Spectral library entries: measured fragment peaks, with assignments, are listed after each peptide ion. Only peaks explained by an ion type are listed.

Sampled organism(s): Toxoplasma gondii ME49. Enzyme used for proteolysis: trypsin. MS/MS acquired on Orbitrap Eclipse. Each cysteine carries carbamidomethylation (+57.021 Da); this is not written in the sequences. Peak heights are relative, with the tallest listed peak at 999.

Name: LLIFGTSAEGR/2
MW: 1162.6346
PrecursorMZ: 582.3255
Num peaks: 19
84.044 25 imm E-H2O
86.096 273 imm L/I
120.081 600 imm F
158.092 27 y1-NH3
175.119 143 y1
199.180 326 a2
227.176 493 b2
232.141 59 y2
318.182 108 internal IFG
340.261 56 b3
403.697 37 y8-H2O++
519.255 57 y5
620.303 105 y6
659.318 29 y7-H2O
677.324 605 y7
806.386 50 y8-H2O
824.392 999 y8
937.476 472 y9
1050.562 42 y10
Match confidence: 0.99

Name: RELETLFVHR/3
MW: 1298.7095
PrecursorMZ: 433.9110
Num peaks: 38
102.055 79 imm E
110.071 177 imm H
112.087 43 imm R-NH3
120.081 913 imm F
156.593 59 y2++
157.108 54 y1-H2O
158.092 74 y1-NH3
175.119 509 y1
187.144 55 internal TL-CO
197.129 164 internal TL-H2O
206.127 28 y3++
215.139 101 internal TL
237.134 63 internal VH
269.125 35 b2-NH3
279.661 88 y4++
286.150 113 b2
294.170 30 y2-H2O
295.151 142 y2-NH3
312.178 330 y2
371.241 102 a3
384.203 47 internal FVH
394.220 47 y3-NH3
399.235 231 b3
411.246 511 y3
500.283 135 a4
528.277 525 b4
541.290 78 y4-NH3
558.314 999 y4
601.329 275 a5
611.313 354 b5-H2O
629.324 529 b5
671.397 206 y5
714.412 273 a6
724.395 52 b6-H2O
742.408 298 b6
772.444 63 y6
861.480 83 a7
889.474 98 b7
Match confidence: 0.99

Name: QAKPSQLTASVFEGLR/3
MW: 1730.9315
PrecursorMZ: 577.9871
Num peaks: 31
101.071 69 a1
102.055 44 imm E
120.081 898 imm F
143.118 95 internal GL-CO
158.092 90 y1-NH3
159.112 221 internal SV-CO
171.113 96 internal GL
175.119 318 y1
182.092 59 b2-H2O
187.108 100 internal SV
187.144 54 internal LT-CO
197.128 88 internal LT-H2O
215.139 81 internal LT
249.124 255 internal FE-CO
277.119 121 internal FE
311.176 88 y5++
345.224 242 y3
368.213 66 b7-H2O++
418.738 128 b8-H2O++
419.231 92 b8-NH3++
454.256 76 b9-H2O++
474.269 194 y4
604.316 93 y5-NH3
621.337 854 y5
622.331 133 b6-H2O
623.319 119 b6-NH3
640.341 139 b6
720.406 292 y6
807.439 672 y7
878.471 999 y8
979.521 304 y9
Match confidence: 0.99

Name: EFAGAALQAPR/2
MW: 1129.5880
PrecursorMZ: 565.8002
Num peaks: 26
84.044 49 imm E-H2O
86.096 182 imm L/I
101.071 45 imm Q
102.055 55 a1
120.081 272 imm F
129.065 37 internal AG
172.109 47 internal QA-CO
175.119 127 y1
200.103 101 internal QA
249.124 587 a2
255.145 122 y2-NH3
259.108 124 b2-H2O
272.173 136 y2
277.119 204 b2
330.145 272 b3-H2O
343.210 222 y3
387.167 329 b4-H2O
453.258 55 y4-H2O
458.205 233 b5-H2O
471.269 357 y4
529.238 86 b6-H2O
584.353 468 y5
655.390 731 y6
726.425 227 y7
783.449 888 y8
854.486 999 y9
Match confidence: 0.99

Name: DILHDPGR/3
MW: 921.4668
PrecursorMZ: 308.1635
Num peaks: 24
86.096 605 imm L/I
88.039 104 a1
110.071 423 imm H
112.087 22 imm R-NH3
155.082 19 internal PG
158.092 50 y1-NH3
165.100 19 y3++
175.119 281 y1
201.123 420 a2
215.114 40 y2-NH3
223.156 71 internal LH-CO
225.099 12 internal HD-CO
232.141 58 y2
251.150 182 internal LH
253.093 216 internal HD
291.143 235 y5++
311.183 27 y3-H2O
312.168 89 y3-NH3
329.193 999 y3
347.685 16 y6++
366.178 44 internal LHD
427.195 13 y4-NH3
444.220 92 y4
581.281 20 y5
Match confidence: 0.99

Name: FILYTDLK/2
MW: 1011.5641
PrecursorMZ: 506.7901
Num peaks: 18
84.081 75 imm K-NH3
86.096 849 imm L/I
120.081 787 imm F
129.102 110 y1-H2O
130.085 84 y1-NH3
136.075 159 imm Y
147.112 101 y1
233.165 999 a2
260.197 254 y2
261.160 220 b2
277.153 135 internal LY
375.223 106 y3
378.204 76 internal LYT
380.143 91 internal YTD
476.271 181 y4
493.228 167 internal LYTD
639.337 261 y5
752.419 823 y6
Match confidence: 0.99